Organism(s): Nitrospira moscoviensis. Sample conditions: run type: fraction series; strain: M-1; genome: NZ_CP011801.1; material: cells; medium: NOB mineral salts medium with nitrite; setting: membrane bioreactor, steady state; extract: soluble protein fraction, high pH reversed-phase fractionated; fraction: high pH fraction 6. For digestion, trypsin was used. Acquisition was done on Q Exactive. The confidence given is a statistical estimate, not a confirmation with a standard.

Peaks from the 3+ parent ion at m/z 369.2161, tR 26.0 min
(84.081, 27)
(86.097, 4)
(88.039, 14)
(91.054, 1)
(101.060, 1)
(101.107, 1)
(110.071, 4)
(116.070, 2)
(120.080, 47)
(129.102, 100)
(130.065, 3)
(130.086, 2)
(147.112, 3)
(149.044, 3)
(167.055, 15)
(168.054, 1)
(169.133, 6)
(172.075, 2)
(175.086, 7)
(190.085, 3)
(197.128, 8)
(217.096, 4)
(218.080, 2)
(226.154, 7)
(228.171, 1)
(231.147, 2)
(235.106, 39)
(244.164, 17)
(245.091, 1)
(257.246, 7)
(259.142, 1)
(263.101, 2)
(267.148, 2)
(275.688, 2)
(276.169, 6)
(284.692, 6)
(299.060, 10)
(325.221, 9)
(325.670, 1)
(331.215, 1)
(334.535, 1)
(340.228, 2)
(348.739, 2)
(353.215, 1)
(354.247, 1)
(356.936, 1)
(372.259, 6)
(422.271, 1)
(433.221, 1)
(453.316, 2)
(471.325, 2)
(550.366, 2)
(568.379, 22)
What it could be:
#1 DFFKPVKPK	0.99
Protein: Threonine synthase (thrC, A0A0K2GD70) | Protein positions: 285-293 | Precursor neutral mass: 1104.626 Da | Residues whose order the peaks leave open: D1-F2
Peak labels: 147.11 y1 +K; 244.16 y2 +P; 372.26 y3 +K; 471.33 y4 +V; 568.38 y5 +P; 284.69 y5²⁺; 348.74 y6²⁺ +K; 422.27 y7²⁺ +F; 263.10 b2 +DF; 129.10 y1-H2O; 130.09 y1-NH3; 226.15 y2-H2O; 354.25 y3-H2O; 453.32 y4-H2O; 340.23 y6-NH3²⁺; 245.09 b2-H2O; 88.04 a1; 235.11 a2; 325.22 internal-KPV; 84.08 imm K-NH3; 101.11 imm K; 120.08 imm F